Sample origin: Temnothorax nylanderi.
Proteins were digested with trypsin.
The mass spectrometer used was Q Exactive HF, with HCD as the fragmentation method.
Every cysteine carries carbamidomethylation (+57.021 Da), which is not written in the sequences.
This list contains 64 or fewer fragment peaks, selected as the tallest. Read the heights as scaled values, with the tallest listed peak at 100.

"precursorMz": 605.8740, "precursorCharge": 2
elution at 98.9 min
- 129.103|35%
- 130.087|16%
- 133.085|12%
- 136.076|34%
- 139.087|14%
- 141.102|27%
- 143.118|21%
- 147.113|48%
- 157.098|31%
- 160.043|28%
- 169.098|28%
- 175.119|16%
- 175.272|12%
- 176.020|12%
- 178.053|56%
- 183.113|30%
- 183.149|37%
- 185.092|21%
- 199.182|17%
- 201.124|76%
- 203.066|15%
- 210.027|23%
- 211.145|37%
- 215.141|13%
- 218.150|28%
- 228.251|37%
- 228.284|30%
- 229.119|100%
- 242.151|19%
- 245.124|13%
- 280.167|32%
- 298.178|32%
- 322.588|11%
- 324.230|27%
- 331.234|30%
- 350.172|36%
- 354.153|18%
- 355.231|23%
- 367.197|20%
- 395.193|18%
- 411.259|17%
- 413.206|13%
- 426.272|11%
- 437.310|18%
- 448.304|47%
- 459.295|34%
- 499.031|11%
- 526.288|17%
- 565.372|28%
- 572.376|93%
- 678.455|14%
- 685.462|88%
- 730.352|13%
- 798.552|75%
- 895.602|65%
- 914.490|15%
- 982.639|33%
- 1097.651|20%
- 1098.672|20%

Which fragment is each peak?
y1-H2O: 129.103
y1-NH3: 130.087
y1: 147.113
internal SP-CO: 157.098
internal PL-CO: 183.149
internal SP: 185.092
a2: 201.124
internal DS: 203.066
internal PL: 211.145
y2: 218.150
b2: 229.119
internal LQ: 242.151
internal SPL-H2O: 280.167
internal SPL: 298.178
internal PLI: 324.230
y3: 331.234
b4-H2O: 395.193
internal SPLI: 411.259
b4: 413.206
internal LQLA: 426.272
internal PLIL: 437.310
y8++: 448.304
y4: 459.295
b5: 526.288
internal PLILQ: 565.372
y5: 572.376
internal PLILQL: 678.455
y6: 685.462
y7: 798.552
y8: 895.602
y9: 982.639
y10: 1097.651

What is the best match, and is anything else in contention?
LDSPLILQLAK - high, 99%